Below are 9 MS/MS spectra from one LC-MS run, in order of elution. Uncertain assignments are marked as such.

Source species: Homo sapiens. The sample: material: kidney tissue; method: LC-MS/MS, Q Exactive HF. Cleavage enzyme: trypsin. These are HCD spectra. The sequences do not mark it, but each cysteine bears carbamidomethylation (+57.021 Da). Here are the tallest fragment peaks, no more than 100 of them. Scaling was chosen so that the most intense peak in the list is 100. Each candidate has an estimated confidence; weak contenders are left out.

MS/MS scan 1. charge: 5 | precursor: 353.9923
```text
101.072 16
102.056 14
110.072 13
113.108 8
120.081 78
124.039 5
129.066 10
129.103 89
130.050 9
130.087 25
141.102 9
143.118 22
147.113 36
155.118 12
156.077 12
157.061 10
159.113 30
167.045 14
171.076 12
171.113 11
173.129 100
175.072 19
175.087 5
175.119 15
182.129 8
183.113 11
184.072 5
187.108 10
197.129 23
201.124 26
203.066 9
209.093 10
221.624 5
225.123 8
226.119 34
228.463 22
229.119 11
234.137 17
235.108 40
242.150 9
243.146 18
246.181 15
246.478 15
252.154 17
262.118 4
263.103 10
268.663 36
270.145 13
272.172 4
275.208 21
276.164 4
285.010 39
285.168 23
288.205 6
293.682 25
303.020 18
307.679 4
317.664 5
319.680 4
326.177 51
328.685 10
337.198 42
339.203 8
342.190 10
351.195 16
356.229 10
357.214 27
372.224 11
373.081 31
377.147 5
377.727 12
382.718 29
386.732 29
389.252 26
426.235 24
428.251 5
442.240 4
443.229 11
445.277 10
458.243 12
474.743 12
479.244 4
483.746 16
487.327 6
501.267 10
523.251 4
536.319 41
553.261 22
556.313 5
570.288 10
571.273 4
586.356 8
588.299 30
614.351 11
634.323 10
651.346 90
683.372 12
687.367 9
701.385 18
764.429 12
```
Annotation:
y5: 651.346
b2 2+: 129.103
F immonium: 120.081
y5 2+: 326.177
y4: 536.319
y1: 147.113
y4 2+: 268.663
y6 2+: 382.718
y3: 389.252
y1-NH3: 130.087
y7 2+: 426.235
y2: 275.208
b6: 701.385
y8 2+: 483.746
b6 2+: 351.195
E immonium: 102.056
b8 2+: 458.243
b6-H2O: 683.372
y8-H2O 2+: 474.743
y6: 764.429
b5: 614.351
b3: 372.224
y5-NH3: 634.323
b4: 501.267
b6-H2O 2+: 342.190
a5: 586.356
y5-NH3 2+: 317.664
internal DFN: 377.147
p 4+: 442.240
b5 2+: 307.679
Potential peptides:
* KKDEISVDSLDFNKK	very strong, 99%
Calculated monoisotopic mass: 1764.9258 Da
Backbone bonds with an ion: 13 of 14
Observed mass: 1764.925 Da

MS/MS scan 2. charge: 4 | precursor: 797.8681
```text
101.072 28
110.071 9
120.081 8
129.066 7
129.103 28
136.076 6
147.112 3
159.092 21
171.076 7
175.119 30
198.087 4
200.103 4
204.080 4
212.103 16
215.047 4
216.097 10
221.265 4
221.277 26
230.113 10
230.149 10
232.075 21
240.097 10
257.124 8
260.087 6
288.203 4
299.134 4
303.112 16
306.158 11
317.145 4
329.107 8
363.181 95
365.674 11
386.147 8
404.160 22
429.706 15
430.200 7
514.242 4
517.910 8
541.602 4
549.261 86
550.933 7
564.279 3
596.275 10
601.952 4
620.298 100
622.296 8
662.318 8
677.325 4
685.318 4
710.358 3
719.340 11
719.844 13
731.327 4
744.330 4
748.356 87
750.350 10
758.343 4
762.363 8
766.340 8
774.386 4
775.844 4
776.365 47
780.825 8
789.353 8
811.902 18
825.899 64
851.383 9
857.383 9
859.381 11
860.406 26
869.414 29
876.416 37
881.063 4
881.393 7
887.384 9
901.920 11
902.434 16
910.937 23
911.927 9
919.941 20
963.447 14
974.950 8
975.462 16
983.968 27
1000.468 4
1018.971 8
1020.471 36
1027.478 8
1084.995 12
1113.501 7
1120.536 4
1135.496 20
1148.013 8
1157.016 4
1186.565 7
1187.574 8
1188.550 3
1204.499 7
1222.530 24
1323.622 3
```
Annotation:
y5: 620.298
y3: 363.181
y6: 748.356
y4: 549.261
b15 2+: 825.899
b14 2+: 776.365
y7: 876.416
y9: 1020.471
y1: 175.119
b16 2+: 869.414
Q immonium: 101.072
b18 2+: 983.968
b16-H2O 2+: 860.406
y11: 1222.530
b17-H2O 2+: 910.937
b4: 404.160
b2: 232.075
W immonium: 159.092
b17 2+: 919.941
y10: 1135.496
b3: 303.112
b18-NH3 2+: 975.462
internal TQ-H2O: 212.103
y8: 963.447
b13 2+ 13C: 719.844
b20 2+: 1084.995
y2: 306.158
y7-NH3: 859.381
b13 2+: 719.340
internal QS: 216.097
internal TQ: 230.113
internal TK: 230.149
H immonium: 110.071
b8: 887.384
b4-H2O: 386.147
b18-H2O 2+: 974.950
b12 2+: 662.318
b14 3+: 517.910
b19 2+: 1027.478
b22-H2O 2+: 1148.013
b19-NH3 2+: 1018.971
internal QQ: 257.124
b11 13C: 1187.574
y11-H2O: 1204.499
b21 2+: 1113.501
y7-NH3 2+: 430.200
b11: 1186.565
b15 3+: 550.933
internal SN[Deamidated]G: 260.087
a2: 204.080
y6-NH3: 731.327
b5-H2O: 514.242
internal QA: 200.103
b22 2+: 1157.016
b19 3+: 685.318
internal STQ: 317.145
internal QS-H2O: 198.087
b7: 758.343
b9: 1000.468
internal STQ-H2O: 299.134
b12: 1323.622
Potential peptides:
* ACATKPEELSVHNNVSTQSN[Deamidated]GSQQAWGMR	very strong, 99%
Calculated monoisotopic mass: 3187.4411 Da
Backbone bonds with an ion: 24 of 28
Observed mass: 3187.443 Da

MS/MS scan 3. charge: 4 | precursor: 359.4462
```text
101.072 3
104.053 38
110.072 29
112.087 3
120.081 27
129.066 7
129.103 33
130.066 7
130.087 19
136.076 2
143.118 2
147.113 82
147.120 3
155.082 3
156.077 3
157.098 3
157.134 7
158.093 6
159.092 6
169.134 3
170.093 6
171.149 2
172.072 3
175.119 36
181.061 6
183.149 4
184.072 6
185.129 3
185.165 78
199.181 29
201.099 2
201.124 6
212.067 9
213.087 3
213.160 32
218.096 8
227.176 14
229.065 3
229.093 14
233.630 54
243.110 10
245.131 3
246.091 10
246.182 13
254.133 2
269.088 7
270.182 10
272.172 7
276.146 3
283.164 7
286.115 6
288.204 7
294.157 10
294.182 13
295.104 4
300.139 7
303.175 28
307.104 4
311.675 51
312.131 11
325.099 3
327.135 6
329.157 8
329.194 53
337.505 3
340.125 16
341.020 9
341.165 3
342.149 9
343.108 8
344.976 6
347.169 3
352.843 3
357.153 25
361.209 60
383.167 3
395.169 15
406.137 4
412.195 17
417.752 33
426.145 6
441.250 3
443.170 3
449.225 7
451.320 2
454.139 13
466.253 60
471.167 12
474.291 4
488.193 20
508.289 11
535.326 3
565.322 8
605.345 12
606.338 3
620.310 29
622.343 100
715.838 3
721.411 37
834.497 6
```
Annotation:
y6: 622.343
internal LV-CO: 185.165
y7 2+: 361.209
y4: 466.253
y4 2+: 233.630
y3: 329.194
y6 2+: 311.675
M immonium: 104.053
y7: 721.411
y1: 175.119
y8 2+: 417.752
internal VG-CO: 129.103
internal LV: 213.160
H immonium: 110.072
internal LL-CO: 199.181
b4: 357.153
b5: 488.193
b4-NH3: 340.125
internal NN: 229.093
internal LL: 227.176
b5-NH3: 471.167
internal NM: 246.091
internal LVG: 270.182
b3: 243.110
internal GVH: 294.157
internal NM-CO: 218.096
y5: 565.322
a4: 329.157
b2: 129.066
y5 2+: 283.164
y4-NH3: 449.225
y2: 272.172
y8: 834.497
internal GNN: 286.115
y1-NH3: 158.093
y9 2+: 474.291
internal VG: 157.098
a2: 101.072
internal GN: 172.072
internal ML: 245.131
R-NH3 immonium: 112.087
internal GP: 155.082
internal NN-CO: 201.099
Potential peptides:
* AGNNMLLVGVHGPR	very strong, 99%
Calculated monoisotopic mass: 1433.7562 Da
Backbone bonds with an ion: 12 of 13
Observed mass: 1433.756 Da

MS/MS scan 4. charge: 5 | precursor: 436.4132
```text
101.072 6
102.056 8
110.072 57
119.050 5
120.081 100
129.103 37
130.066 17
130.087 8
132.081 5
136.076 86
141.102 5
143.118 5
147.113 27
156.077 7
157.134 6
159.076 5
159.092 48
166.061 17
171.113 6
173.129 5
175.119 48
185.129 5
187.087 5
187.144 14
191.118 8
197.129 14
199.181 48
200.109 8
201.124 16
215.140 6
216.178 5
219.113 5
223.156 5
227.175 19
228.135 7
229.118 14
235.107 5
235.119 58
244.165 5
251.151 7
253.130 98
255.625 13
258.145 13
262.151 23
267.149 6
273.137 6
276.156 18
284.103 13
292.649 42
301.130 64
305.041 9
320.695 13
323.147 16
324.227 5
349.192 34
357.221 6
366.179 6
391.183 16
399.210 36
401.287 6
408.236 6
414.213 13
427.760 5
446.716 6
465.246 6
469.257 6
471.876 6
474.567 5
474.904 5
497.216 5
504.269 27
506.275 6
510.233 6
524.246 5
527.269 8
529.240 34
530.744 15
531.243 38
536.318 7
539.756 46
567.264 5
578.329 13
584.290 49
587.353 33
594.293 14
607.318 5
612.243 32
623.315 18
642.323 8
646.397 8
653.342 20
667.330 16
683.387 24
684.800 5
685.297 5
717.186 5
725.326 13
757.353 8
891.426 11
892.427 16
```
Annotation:
F immonium: 120.081
Y immonium: 136.076
b2: 301.130
H immonium: 110.072
y5: 584.290
y1: 175.119
y5 2+: 292.649
y3: 399.210
y6 2+: 349.192
b4: 529.240
internal PHFN[Deamidated]D: 612.243
y2: 262.151
internal GQH: 323.147
y10 2+: 594.293
y4-NH3 2+: 255.625
internal PHFN[Deamidated]DI: 725.326
b3: 414.213
y3 2+: 200.109
b5: 642.323
y4: 527.269
b6: 757.353
Q immonium: 101.072
internal HID: 366.179
a2: 273.137
y12 3+ 13C: 474.904
y12 3+: 474.567
y5-NH3: 567.264
b11 2+ 13C: 685.297
b11 2+: 684.800
internal DPHF: 497.216
Potential peptides:
* YHIDLDPHFN[Deamidated]DILGQHSR	very strong, 99%
Calculated monoisotopic mass: 2177.0290 Da
Backbone bonds with an ion: 13 of 17
Observed mass: 2177.030 Da

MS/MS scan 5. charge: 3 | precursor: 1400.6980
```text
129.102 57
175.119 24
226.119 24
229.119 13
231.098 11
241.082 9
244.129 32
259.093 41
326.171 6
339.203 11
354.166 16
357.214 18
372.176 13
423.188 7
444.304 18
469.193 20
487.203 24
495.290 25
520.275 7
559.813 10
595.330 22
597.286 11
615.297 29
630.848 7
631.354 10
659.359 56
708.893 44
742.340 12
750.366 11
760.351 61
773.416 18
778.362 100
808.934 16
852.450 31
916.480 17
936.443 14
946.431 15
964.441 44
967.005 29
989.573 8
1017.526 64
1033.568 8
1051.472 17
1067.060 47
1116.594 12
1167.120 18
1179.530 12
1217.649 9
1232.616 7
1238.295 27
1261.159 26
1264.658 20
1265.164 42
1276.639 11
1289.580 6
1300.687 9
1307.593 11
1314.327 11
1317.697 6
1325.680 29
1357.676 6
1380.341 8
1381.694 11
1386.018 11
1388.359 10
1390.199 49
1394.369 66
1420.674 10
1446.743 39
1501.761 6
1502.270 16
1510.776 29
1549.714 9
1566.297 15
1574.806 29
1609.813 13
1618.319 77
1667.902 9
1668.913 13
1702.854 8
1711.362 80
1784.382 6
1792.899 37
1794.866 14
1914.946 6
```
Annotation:
b6: 778.362
y31 2+: 1711.362
y30 2+: 1618.319
y19 2+: 1017.526
b6-H2O: 760.351
y12 2+: 659.359
y26 2+: 1390.199
y20 2+: 1067.060
b7: 964.441
y13 2+: 708.893
b2: 259.093
y27 2+: 1446.743
y32 2+: 1792.899
internal DK: 244.129
y16 2+: 852.450
y28 2+: 1510.776
y25 2+: 1325.680
b5: 615.297
y18 2+: 967.005
y29 2+: 1574.806
y24 2+: 1261.159
y8 2+: 495.290
b4: 487.203
y1: 175.119
y10 2+: 595.330
b4-H2O: 469.193
y14 2+: 773.416
y3: 444.304
internal LDK: 357.214
y22 2+: 1167.120
y17 2+: 916.480
b8: 1051.472
y28-NH3 2+: 1502.270
b3-H2O: 354.166
y15 2+: 808.934
b7-H2O: 946.431
y29-NH3 2+: 1566.297
a7: 936.443
b3: 372.176
y30-NH3 2+: 1609.813
internal LD: 229.119
y21 2+: 1116.594
b9: 1179.530
a6: 750.366
y26-NH3 2+: 1381.694
a2: 231.098
b10: 1307.593
y34 3+: 1276.639
y35 3+: 1314.327
b5-H2O: 597.286
y11 2+ 13C: 631.354
b11: 1420.674
y9 2+: 559.813
b2-H2O: 241.082
y12-NH3: 1300.687
y23 2+: 1217.649
b12: 1549.714
y31-NH3 2+: 1702.854
y8: 989.573
y11 2+: 630.848
internal LDKY: 520.275
y32-NH3 2+: 1784.382
y28-H2O 2+: 1501.761
b10-H2O: 1289.580
Potential peptides:
* EELDKYWSQQIEESTTVVTTQSAEVGAAETTLTELRR via the M+1 peak	strong, 90%
Calculated monoisotopic mass: 4198.0554 Da
Backbone bonds with an ion: 30 of 36
Observed mass: 4199.072 Da (M+1 peak)

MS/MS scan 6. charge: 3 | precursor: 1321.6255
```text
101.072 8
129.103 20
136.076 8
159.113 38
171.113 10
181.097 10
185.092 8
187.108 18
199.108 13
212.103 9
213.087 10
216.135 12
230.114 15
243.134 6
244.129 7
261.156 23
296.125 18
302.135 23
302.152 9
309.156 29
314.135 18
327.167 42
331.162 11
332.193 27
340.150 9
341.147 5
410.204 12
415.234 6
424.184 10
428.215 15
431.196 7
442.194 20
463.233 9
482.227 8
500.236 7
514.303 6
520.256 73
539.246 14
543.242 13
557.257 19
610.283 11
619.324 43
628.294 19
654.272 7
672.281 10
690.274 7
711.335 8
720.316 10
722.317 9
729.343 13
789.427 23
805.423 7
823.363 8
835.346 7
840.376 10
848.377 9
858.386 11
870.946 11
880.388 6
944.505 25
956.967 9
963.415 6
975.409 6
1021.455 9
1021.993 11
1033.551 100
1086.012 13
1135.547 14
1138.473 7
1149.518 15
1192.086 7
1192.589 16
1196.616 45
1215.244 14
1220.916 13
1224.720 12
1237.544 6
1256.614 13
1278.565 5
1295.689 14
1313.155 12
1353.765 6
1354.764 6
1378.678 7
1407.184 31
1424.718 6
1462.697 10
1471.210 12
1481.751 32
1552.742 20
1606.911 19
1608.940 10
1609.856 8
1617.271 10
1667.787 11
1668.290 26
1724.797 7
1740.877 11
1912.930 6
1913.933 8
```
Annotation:
y10: 1033.551
y5: 520.256
y11: 1196.616
y6: 619.324
internal PTQ: 327.167
a2: 159.113
y14: 1481.751
y26 2+: 1407.184
internal PTQ-H2O: 309.156
y3: 332.193
y30 2+ 13C: 1668.290
y2: 261.156
b3: 302.135
y8: 789.427
internal DPTQ: 442.194
y28 2+: 1552.742
y1-H2O: 129.103
b6: 628.294
internal PTQTE: 557.257
b2: 187.108
internal DPT-H2O: 296.125
internal DPT: 314.135
y22 2+ 13C: 1192.589
internal PTQT: 428.215
internal TQ: 230.114
b10: 1149.518
y12: 1295.689
y21 2+: 1135.547
b7: 729.343
y23 2+: 1256.614
y20 2+: 1086.012
internal PT: 199.108
y33 3+: 1220.916
y27 2+: 1471.210
y24 2+: 1313.155
b8: 858.386
y16 2+: 870.946
b6-H2O: 610.283
y30 2+: 1667.787
internal TQT: 331.162
y16: 1740.877
internal PTQTEY: 720.316
internal GI: 171.113
y29 2+: 1617.271
internal DP: 213.087
internal PT-H2O: 181.097
y27-NH3 2+: 1462.697
b8-H2O: 840.376
y4: 463.233
internal TQ-H2O: 212.103
b9: 1021.455
internal GMI: 302.152
y18 2+: 956.967
Q immonium: 101.072
internal DP-CO: 185.092
b7-H2O: 711.335
y18 13C: 1913.933
y15: 1609.856
b5-H2O: 482.227
Y immonium: 136.076
y15 2+: 805.423
b5: 500.236
y25 2+: 1378.678
y22 2+: 1192.086
internal GMIE: 431.196
y2-NH3: 244.129
internal IE: 243.134
internal PFGI: 415.234
internal PFGIV: 514.303
y18: 1912.930
y13: 1424.718
Potential peptides:
* SVDPTQTEYQGMIEIVEEGDMKGEVYPFGIVGMANK via the M+1 peak	strong, 90%
Calculated monoisotopic mass: 3960.8471 Da
Backbone bonds with an ion: 28 of 35
Observed mass: 3961.855 Da (M+1 peak)

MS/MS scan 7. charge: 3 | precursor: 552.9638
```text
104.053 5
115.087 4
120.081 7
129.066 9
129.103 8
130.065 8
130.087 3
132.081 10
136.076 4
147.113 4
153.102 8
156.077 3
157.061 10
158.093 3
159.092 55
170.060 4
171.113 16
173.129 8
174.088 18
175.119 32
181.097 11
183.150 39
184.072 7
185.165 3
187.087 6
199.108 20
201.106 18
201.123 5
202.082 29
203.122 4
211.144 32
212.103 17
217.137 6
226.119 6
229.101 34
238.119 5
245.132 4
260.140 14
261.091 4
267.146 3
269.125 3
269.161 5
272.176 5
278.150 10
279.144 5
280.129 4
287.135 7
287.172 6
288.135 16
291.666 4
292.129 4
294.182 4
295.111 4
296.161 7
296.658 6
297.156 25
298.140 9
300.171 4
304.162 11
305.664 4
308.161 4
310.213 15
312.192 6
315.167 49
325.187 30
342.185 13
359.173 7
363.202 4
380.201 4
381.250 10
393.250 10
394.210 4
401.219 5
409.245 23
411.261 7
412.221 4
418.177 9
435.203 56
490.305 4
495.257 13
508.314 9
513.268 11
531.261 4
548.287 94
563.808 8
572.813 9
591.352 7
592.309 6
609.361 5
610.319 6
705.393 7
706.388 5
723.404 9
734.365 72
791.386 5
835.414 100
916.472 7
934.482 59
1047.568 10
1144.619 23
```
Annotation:
y6: 835.414
y4: 548.287
y5: 734.365
y7: 934.482
y3: 435.203
W immonium: 159.092
b3: 315.167
internal LP-CO: 183.150
internal LP: 211.144
y1: 175.119
b2: 202.082
b3-H2O: 297.156
internal LPTP: 409.245
y9: 1144.619
internal PT: 199.108
a2: 174.088
internal TW: 288.135
internal PT-CO: 171.113
internal PIV: 310.213
internal TW-CO: 260.140
b5-H2O: 495.257
b5: 513.268
y2: 304.162
internal PT-H2O: 181.097
y8: 1047.568
internal PTP-H2O: 278.150
y9 2+: 572.813
b7: 723.404
internal PTPIV: 508.314
y3-NH3: 418.177
b3-NH3: 298.140
internal SL-CO: 173.129
y9-H2O 2+: 563.808
y2-NH3: 287.135
internal TPIV: 411.261
b2-H2O: 184.072
y5-NH3 2+: 359.173
internal PTP: 296.161
b7-H2O: 705.393
y7-H2O: 916.472
internal LPT: 312.192
internal LM-CO: 217.137
b6-H2O: 592.309
a3: 287.172
b6: 610.319
internal WL-CO: 272.176
internal PTPIVT: 609.361
internal SL: 201.123
internal TWL: 401.219
M immonium: 104.053
y4-NH3: 531.261
internal LM: 245.132
internal WL: 300.171
internal LPT-H2O: 294.182
internal ME: 261.091
b4: 412.221
b4-H2O: 394.210
y1-NH3: 158.093
Potential peptides:
* NSLPTPIVTWLMER	very strong, 99%
Calculated monoisotopic mass: 1655.8705 Da
Backbone bonds with an ion: 12 of 13
Observed mass: 1655.870 Da

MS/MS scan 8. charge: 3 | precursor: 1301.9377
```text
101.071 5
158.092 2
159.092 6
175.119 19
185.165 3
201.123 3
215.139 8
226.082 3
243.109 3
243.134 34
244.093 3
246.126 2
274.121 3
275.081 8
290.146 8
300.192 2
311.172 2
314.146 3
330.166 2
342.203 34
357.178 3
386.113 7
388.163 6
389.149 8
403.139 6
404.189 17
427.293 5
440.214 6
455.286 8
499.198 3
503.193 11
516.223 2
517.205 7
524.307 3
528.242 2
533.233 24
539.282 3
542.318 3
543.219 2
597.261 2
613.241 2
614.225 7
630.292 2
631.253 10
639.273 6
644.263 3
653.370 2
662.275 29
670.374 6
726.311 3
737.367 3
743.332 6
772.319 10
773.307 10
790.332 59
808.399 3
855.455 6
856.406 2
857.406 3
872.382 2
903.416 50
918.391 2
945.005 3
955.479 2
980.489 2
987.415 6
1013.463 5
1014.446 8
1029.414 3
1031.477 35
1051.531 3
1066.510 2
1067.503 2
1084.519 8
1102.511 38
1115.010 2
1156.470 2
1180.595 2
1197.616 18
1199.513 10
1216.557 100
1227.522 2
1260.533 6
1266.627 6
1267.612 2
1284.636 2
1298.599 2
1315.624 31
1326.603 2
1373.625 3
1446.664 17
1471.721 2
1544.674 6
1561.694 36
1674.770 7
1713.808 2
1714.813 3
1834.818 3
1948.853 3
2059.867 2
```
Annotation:
y10: 1216.557
y6: 790.332
y7: 903.416
y9: 1102.511
y13: 1561.694
y8: 1031.477
b3: 342.203
b2: 243.134
y11: 1315.624
y5: 662.275
y4: 533.233
y1: 175.119
b11: 1197.616
y3: 404.189
y12: 1446.664
internal NCID: 503.193
y6-NH3: 773.307
y6-H2O: 772.319
internal CID: 389.149
y8-NH3: 1014.446
b10: 1084.519
a2: 215.139
b4: 455.286
y2: 290.146
internal NC: 275.081
y14: 1674.770
internal SWNE: 517.205
b12-H2O: 1266.627
internal QNC: 403.139
b8: 855.455
W immonium: 159.092
internal SWN: 388.163
b6: 670.374
y13-NH3: 1544.674
Q immonium: 101.071
y8-H2O: 1013.463
a4: 427.293
b5: 542.318
internal QN: 243.109
internal QD: 244.093
y5-H2O: 644.263
internal QGQ: 314.146
b5-H2O: 524.307
b15 13C: 1714.813
y16: 1948.853
internal SW: 274.121
internal LS: 201.123
internal NEI: 357.178
y15: 1834.818
y11-NH3: 1298.599
b11-NH3: 1180.595
b12-NH3: 1267.612
b12: 1284.636
internal SW-CO: 246.126
b15: 1713.808
b10-NH3: 1067.503
b10-H2O: 1066.510
y17-NH3: 2059.867
internal IQNC: 516.223
y1-NH3: 158.092
internal VLS: 300.192
Potential peptides:
* LEVLSQGQDNLSWNEIQNCIDMVNAQIQEENDR via the M+1 peak	strong, 90%
Calculated monoisotopic mass: 3901.7847 Da
Backbone bonds with an ion: 26 of 32
Observed mass: 3902.791 Da (M+1 peak)

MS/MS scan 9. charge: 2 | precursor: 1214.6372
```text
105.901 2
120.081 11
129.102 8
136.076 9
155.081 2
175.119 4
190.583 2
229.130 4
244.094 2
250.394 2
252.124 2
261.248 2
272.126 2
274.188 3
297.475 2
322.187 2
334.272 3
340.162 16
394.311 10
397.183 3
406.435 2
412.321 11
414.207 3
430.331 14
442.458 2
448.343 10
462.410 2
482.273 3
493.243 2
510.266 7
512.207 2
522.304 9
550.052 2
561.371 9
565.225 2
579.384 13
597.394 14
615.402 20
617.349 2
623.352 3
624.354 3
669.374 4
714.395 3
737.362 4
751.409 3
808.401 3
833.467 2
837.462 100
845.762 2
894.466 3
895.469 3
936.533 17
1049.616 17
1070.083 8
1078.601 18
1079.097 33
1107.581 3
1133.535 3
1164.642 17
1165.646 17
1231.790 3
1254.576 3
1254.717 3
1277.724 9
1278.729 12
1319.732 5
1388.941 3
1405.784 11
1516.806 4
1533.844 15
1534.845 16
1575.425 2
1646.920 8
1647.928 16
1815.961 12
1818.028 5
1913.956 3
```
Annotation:
y7: 837.462
y20 2+: 1079.097
y9: 1049.616
y10 13C: 1165.646
y10: 1164.642
y8: 936.533
internal PGGQ: 340.162
y13: 1534.845
y14: 1647.928
y11 13C: 1278.729
F immonium: 120.081
y12: 1405.784
y11: 1277.724
y4: 522.304
y20-H2O 2+: 1070.083
internal PGGQGL: 510.266
y16: 1818.028
y13-H2O: 1516.806
y5: 669.374
y1: 175.119
b10 13C: 895.469
b10: 894.466
internal PGGQG: 397.183
y2: 322.187
b3: 272.126
internal PG: 155.081
Potential peptides:
* GDVPGGQGLLQ[Deamidated]QLDLVPAFSLFR	moderate, 65%
* GDVPGGQGLLQQLDLVPAFSLFR via the M+1 peak	very weak, 25%
Observed mass: 2427.260 Da